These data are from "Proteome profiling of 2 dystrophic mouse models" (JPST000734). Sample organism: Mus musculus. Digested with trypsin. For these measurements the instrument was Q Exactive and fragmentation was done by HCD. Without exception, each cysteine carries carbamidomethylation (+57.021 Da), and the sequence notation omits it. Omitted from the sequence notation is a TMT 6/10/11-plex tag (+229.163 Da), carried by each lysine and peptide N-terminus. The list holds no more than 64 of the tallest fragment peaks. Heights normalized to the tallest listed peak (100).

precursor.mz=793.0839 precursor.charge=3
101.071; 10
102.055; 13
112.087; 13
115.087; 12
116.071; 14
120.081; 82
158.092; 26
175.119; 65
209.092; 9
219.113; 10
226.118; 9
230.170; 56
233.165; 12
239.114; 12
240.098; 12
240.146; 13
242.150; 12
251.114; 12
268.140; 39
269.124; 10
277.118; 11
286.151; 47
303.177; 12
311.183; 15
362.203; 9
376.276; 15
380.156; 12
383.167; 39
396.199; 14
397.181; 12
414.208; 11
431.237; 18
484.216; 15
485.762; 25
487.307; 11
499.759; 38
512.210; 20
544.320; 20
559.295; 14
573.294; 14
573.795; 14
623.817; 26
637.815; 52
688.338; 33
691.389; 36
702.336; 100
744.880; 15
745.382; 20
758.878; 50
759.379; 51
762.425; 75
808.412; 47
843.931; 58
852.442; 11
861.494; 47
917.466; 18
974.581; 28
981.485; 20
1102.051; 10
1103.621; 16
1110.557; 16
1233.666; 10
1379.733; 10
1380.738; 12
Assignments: {"175.119": "y_1", "303.177": "y_2", "431.237": "y_3", "544.320": "y_4", "691.389": "y_5", "762.425": "y_6", "861.494": "y_7", "974.581": "y_8", "1103.621": "y_9", "1379.733": "y_11", "499.759": "b_4(2+)", "573.294": "b_5(2+)", "637.815": "b_6(2+)", "702.336": "b_7(2+)", "758.878": "b_8(2+)", "808.412": "b_9(2+)", "843.931": "b_10(2+)", "917.466": "b_11(2+)", "1102.051": "b_14(2+)", "158.092": "y_1-NH3", "286.151": "y_2-NH3", "414.208": "y_3-NH3", "852.442": "b_3-NH3", "981.485": "b_4-NH3", "219.113": "AF internal", "242.150": "IQ internal", "277.118": "EF internal", "487.307": "EK internal", "101.071": "Q immonium", "102.055": "E immonium", "112.087": "R-NH3 immonium", "120.081": "F immonium", "230.170": "whole tag", "573.795": "b_5(2+) isotope", "759.379": "b_8(2+) isotope", "1380.738": "y_11 isotope"}
Best candidate: DEKEFEELVAFIQQR + a potassium ion in place of a proton (+37.956 Da) (site open)
Match probability: 90%
From protein: Titin (Ttn, A2ASS6)
Taxon: Mus musculus
Precursor neutral mass: 2376.230 Da